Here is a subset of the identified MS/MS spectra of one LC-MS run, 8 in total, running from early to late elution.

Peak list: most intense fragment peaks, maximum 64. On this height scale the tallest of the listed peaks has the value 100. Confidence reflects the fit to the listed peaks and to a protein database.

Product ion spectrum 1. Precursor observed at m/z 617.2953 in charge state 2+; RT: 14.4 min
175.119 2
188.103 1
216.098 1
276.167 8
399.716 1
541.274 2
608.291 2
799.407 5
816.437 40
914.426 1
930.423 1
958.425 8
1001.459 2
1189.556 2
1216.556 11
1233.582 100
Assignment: NTSDPSRAETR
Probability correct: 0.90
Formula: C47H80N18O21; Neutral mass: 1232.576 Da; Residues whose order the peaks leave open: N1-T2, S3-D4, P5-E9
Annotated peaks: y1 (175.119); y2 (276.167); y7 (816.437); b2 (216.098); b9 (958.425); y7-NH3 (799.407); y7-H2O++ (399.716); y9-NH3 (1001.459); a2 (188.103); precursor-H2O++ (608.291); precursor (1233.582); int(PSRAE) (541.274)

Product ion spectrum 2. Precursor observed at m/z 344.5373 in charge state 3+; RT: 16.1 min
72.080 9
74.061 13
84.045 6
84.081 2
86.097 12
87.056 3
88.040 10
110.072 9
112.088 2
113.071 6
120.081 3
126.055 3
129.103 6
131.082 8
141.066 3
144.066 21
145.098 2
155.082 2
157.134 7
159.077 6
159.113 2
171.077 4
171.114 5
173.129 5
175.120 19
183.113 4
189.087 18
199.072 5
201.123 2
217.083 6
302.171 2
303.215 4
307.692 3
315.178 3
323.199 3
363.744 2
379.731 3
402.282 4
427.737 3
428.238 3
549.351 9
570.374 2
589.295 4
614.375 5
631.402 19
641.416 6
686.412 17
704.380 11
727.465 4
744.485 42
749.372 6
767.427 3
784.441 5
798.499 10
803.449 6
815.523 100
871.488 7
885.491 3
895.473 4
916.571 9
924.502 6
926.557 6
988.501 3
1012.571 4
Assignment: DTALTARKR
Probability correct: 0.99
Formula: C42H78N16O14; Neutral mass: 1030.590 Da; Residues whose order the peaks leave open: T5-R7
Annotated peaks: y1 (175.120); y2 (303.215); y5 (631.402); y6 (744.485); y7 (815.523); y8 (916.571); b2 (217.083); y5-NH3 (614.375); y5-NH3++ (307.692); y6-NH3 (727.465); y6-H2O++ (363.744); y7-NH3 (798.499); b2-H2O (199.072); a1 (88.040); a2 (189.087); imm T (74.061); imm K-NH3 (84.081); imm L/I (86.097); imm R-NH3 (112.088)

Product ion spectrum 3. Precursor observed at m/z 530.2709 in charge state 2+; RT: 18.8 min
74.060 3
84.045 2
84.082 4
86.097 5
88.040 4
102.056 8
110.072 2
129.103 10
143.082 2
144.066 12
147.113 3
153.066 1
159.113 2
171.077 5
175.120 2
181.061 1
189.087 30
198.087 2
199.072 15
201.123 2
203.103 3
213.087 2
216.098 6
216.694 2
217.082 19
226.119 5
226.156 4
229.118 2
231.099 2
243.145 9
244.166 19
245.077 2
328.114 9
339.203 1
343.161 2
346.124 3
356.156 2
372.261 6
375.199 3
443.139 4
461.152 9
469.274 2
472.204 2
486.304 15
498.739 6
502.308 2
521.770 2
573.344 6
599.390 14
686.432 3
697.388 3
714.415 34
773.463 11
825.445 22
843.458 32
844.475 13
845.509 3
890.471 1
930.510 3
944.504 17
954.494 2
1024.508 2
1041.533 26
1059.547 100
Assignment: DTEDINKPK
Probability correct: 0.99
Formula: C44H74N12O18; Neutral mass: 1058.527 Da; Residues whose order the peaks leave open: none
Annotated peaks: y1 (147.113); y2 (244.166); y3 (372.261); y4 (486.304); y5 (599.390); y6 (714.415); y7 (843.458); y8 (944.504); b2 (217.082); b3 (346.124); b4 (461.152); y1-H2O (129.103); y2-H2O (226.156); y4-NH3 (469.274); y6-NH3 (697.388); y7-H2O (825.445); b2-H2O (199.072); b3-H2O (328.114); b4-H2O (443.139); a1 (88.040); a2 (189.087); int(DI-CO) (201.123); int(TE-CO) (203.103); int(TE-H2O) (213.087); int(DI) (229.118); int(TE) (231.099); int(NK) (243.145); int(ED) (245.077); int(DIN) (343.161); int(EDIN) (472.204); imm T (74.060); imm E-H2O (84.045); imm K-NH3 (84.082); imm L/I (86.097); imm E (102.056)
Looks chimeric with: NTASIAQARK (2+), giving b2 (216.098); y4 (502.308); y5 (573.344); y6 (686.432); y7 (773.463)

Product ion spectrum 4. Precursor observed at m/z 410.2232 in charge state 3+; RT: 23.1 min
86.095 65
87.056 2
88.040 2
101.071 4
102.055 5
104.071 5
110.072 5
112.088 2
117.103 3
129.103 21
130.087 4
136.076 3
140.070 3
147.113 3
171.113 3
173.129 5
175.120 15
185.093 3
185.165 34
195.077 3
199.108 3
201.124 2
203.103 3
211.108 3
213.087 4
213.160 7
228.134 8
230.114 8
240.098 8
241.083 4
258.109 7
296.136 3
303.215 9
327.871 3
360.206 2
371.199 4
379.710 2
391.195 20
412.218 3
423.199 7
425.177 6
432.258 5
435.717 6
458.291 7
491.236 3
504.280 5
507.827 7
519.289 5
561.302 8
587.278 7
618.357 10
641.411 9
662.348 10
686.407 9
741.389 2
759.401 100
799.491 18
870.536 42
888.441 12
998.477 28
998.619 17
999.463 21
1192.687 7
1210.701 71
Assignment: IVQEPTEEKR
Probability correct: 0.99
Formula: C52H89N15O19; Neutral mass: 1227.648 Da; Residues whose order the peaks leave open: I1-V2
Annotated peaks: y1 (175.120); y2 (303.215); y3 (432.258); y4 (561.302); y5 (662.348); y6 (759.401); y7 (888.441); b2 (213.160); y6-H2O (741.389); y6-H2O++ (371.199); y7-H2O++ (435.717); a2 (185.165); int(PT-CO) (171.113); int(PT) (199.108); int(VQ) (228.134); int(QE-CO) (230.114); int(QE-H2O) (240.098); int(QE) (258.109); imm L/I (86.095); imm Q (101.071); imm E (102.055); imm R-NH3 (112.088)
Looks chimeric with: SAHEPGGSLSER (3+), giving b3 (296.136); y3 (391.195); b4 (425.177); y4 (504.280)

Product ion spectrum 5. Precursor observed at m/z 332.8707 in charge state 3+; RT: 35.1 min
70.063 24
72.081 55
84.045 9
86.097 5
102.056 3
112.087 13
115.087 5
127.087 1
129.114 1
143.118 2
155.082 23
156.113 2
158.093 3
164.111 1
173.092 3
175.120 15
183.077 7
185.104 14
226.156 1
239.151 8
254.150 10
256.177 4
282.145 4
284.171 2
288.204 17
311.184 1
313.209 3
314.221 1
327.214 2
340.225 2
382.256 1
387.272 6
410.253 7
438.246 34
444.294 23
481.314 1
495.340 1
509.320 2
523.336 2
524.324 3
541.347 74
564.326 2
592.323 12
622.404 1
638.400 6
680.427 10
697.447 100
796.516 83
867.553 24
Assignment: EAVRPGVLR
Probability correct: 0.99
Formula: C43H77N15O12; Neutral mass: 995.590 Da; Residues whose order the peaks leave open: none
Annotated peaks: y1 (175.120); y2 (288.204); y3 (387.272); y4 (444.294); y5 (541.347); y6 (697.447); y7 (796.516); y8 (867.553); y1-NH3 (158.093); y5-NH3 (524.324); y6-NH3 (680.427); b2-H2O (183.077); b3-H2O (282.145); b4-H2O (438.246); b6-H2O (592.323); a1 (102.056); a2 (173.092); int(PG-CO) (127.087); int(PG) (155.082); int(PGV) (254.150); int(VR) (256.177); int(RPG) (311.184); int(AVR) (327.214); int(VRPG) (410.253); imm V (72.081); imm E-H2O (84.045); imm L/I (86.097); imm R-NH3 (112.087); imm R (129.114)

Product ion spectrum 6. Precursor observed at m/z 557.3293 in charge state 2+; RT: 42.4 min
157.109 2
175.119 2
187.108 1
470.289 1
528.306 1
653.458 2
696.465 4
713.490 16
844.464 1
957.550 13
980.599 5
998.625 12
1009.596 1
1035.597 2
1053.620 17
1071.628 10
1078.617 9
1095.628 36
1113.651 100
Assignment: DVADLRRLR
Probability correct: 0.90
Formula: C46H84N18O14; Neutral mass: 1112.644 Da; Residues whose order the peaks leave open: V2-D4, L5-L8
Annotated peaks: y1 (175.119); y5 (713.490); y8 (998.625); y1-H2O (157.109); y5-NH3 (696.465); y8-H2O (980.599); a2 (187.108); precursor (1113.651)

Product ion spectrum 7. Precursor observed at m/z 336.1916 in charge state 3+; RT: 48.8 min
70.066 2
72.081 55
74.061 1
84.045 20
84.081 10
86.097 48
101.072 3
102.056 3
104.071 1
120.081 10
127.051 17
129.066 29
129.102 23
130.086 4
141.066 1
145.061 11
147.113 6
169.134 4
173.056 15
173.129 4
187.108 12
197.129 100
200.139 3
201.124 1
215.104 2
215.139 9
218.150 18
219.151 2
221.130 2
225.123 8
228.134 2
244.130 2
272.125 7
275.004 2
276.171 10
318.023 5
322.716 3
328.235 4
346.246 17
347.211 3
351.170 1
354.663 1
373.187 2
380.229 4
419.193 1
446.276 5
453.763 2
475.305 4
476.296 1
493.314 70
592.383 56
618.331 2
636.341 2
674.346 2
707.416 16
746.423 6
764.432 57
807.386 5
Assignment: EIGDVFKAK
Probability correct: 0.99
Formula: C46H75N11O14; Neutral mass: 1005.553 Da; Residues whose order the peaks leave open: E1-I2
Annotated peaks: y1 (147.113); y1++ (74.061); y2 (218.150); y3 (346.246); y4 (493.314); y5 (592.383); y6 (707.416); y7 (764.432); y1-H2O (129.102); y1-NH3 (130.086); y2-H2O (200.139); y2-NH3 (201.124); y3-H2O (328.235); y4-H2O (475.305); y7-H2O (746.423); b2-H2O (225.123); a1 (102.056); a2 (215.139); int(GD-CO) (145.061); int(GD) (173.056); int(DV-CO) (187.108); int(DV) (215.104); int(GDV) (272.125); int(FK) (276.171); int(FKA) (347.211); int(GDVF) (419.193); int(VFKA) (446.276); imm V (72.081); imm E-H2O (84.045); imm K-NH3 (84.081); imm L/I (86.097); imm F (120.081)

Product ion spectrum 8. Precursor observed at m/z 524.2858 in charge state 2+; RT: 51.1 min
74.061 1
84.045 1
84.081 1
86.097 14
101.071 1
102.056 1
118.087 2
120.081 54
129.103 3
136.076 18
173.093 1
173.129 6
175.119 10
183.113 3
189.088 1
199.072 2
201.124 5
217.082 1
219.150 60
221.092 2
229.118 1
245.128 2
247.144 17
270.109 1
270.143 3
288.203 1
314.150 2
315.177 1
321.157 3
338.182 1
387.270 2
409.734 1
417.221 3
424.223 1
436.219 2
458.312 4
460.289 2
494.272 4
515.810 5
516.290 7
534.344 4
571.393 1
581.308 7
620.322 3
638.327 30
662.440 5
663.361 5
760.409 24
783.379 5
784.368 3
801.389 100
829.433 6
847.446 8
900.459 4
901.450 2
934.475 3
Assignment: LSSPFVNQR
Probability correct: 0.99
Formula: C46H74N14O14; Neutral mass: 1046.557 Da; Residues whose order the peaks leave open: N7-Q8
Annotated peaks: y1 (175.119); y3 (417.221); y4 (516.290); y5 (663.361); y6 (760.409); y7 (847.446); y7++ (424.223); y8 (934.475); b2 (201.124); y7-H2O (829.433); b2-H2O (183.113); b3-H2O (270.143); a2 (173.129); imm Q-NH3 (84.045); imm L/I (86.097); imm Q (101.071); imm F (120.081)

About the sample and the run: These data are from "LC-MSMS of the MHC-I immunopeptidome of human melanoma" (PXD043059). The sample material stems from Homo sapiens. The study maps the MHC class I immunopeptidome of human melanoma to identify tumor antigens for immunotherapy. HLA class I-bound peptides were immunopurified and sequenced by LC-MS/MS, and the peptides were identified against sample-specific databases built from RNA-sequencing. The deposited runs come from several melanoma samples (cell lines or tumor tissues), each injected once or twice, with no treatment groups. Conditions of this sample: extract: MHC class I immunoprecipitated peptides. No protease step here; the peptides were measured undigested. Instrument of acquisition: orbitrap.